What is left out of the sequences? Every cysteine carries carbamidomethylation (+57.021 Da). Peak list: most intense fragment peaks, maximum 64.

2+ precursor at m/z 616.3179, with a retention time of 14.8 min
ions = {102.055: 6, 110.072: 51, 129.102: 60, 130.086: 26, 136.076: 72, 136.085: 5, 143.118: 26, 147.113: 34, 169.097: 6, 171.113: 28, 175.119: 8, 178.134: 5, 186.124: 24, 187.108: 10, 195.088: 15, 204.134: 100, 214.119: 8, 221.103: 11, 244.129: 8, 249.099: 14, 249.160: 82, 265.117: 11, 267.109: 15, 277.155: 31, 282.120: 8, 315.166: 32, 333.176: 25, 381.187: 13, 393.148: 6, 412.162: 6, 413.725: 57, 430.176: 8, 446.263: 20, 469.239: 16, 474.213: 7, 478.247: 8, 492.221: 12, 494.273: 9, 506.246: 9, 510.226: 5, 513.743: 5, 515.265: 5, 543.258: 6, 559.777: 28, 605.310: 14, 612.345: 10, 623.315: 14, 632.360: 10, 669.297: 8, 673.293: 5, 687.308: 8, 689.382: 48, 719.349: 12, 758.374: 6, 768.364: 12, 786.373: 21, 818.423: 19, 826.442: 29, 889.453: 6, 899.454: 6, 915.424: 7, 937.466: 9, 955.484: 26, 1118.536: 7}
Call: IYEHGSVIEGK - 0.99
Calculated monoisotopic mass: 1230.6245 Da | Mass error: -2.6 ppm | Share of listed intensity explained: 78% | Bonds covered: 10 of 10 | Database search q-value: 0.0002 | Organism: Salmo salar | Measured neutral mass: 1230.621 Da | Residues the ladder does not order: none
Annotated peaks:
102.06 imm E
110.07 imm H
129.10 y_1-H2O
130.09 y_1-NH3
136.08 imm Y
147.11 y_1
186.12 y_2-H2O
187.11 y_2-NH3
195.09 internal HG
204.13 y_2
244.13 internal GSV
249.10 internal EH-H2O
249.16 a_2
267.11 internal EH
277.16 b_2
282.12 internal HGS
315.17 y_3-H2O
333.18 y_3
381.19 internal HGSV
413.73 y_8^2+
446.26 y_4
469.24 y_9-H2O^2+
478.25 y_9^2+
543.26 b_4
559.78 y_10^2+
632.36 y_6
669.30 b_6-H2O
687.31 b_6
689.38 y_7
768.36 b_7-H2O
786.37 b_7
826.44 y_8
899.45 b_8
937.47 y_9-H2O
955.48 y_9
1118.54 y_10

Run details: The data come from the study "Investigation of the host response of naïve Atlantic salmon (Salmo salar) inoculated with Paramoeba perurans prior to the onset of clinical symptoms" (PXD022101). Sampled organism(s): Salmo salar. Digestion: trypsin. Acquisition details: instrument Q Exactive, fragmentation HCD.